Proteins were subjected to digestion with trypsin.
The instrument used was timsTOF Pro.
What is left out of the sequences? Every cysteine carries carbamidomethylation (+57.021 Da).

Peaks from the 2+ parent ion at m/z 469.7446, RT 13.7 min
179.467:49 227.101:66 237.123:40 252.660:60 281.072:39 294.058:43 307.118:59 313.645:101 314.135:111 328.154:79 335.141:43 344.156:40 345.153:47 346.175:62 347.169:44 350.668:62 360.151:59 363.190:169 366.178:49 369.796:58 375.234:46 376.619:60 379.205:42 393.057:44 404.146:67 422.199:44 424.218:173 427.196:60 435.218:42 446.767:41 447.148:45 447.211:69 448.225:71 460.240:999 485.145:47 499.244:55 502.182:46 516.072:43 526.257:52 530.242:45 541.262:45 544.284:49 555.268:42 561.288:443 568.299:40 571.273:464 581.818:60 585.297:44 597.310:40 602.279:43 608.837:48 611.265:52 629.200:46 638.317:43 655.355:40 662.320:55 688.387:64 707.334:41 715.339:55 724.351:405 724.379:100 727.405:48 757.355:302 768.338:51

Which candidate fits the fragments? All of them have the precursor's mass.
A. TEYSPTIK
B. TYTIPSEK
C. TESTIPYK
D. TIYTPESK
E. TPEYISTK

Option D. Compare the matched b and y ions: 0 for A, 2 for B, 0 for C, 4 for D and 1 for E.

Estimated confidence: 98%
Peak annotations:
internal PES: 314.14
y3: 363.19
y4: 460.24
y5: 561.29
y6-NH3: 707.33
y6: 724.35